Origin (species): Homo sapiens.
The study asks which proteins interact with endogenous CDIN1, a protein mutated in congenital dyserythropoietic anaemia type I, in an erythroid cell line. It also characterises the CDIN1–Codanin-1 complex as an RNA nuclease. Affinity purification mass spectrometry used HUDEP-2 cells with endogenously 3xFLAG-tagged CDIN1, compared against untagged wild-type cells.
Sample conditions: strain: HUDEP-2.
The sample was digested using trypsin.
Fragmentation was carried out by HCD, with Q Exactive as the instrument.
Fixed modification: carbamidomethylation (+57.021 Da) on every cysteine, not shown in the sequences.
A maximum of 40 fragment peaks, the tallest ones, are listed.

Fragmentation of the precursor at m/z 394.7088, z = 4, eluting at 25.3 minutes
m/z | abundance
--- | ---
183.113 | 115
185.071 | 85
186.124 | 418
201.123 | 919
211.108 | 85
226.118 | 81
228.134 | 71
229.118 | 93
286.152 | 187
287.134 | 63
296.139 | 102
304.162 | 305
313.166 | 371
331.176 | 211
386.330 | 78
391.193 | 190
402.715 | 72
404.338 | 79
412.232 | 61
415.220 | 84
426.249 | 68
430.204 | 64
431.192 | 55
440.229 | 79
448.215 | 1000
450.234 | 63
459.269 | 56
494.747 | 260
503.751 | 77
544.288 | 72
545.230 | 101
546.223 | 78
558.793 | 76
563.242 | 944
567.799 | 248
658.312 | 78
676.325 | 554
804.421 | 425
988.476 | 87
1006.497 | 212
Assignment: DINVKW(ox)KIDGSER
Probability: 0.90
PTMs: oxidation on W6
Chemical formula: C68H110N20O23
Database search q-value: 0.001
Marked peaks:
* 201.123 = a2
* 211.108 = b2-H2O
* 228.134 = int(IN)
* 229.118 = b2
* 286.152 = y2-H2O
* 287.134 = y2-NH3
* 304.162 = y2
* 331.176 = int(KW(ox))
* 391.193 = y3
* 402.715 = y7++
* 430.204 = y4-H2O
* 431.192 = y4-NH3
* 448.215 = y4
* 459.269 = int(KW(ox)K)
* 494.747 = y8-H2O++
* 503.751 = y8++
* 544.288 = int(NVKW(ox))
* 545.230 = y5-H2O
* 558.793 = y9-H2O++
* 563.242 = y5
* 567.799 = y9++
* 658.312 = y6-H2O
* 676.325 = y6
* 804.421 = y7
* 988.476 = y8-H2O
* 1006.497 = y8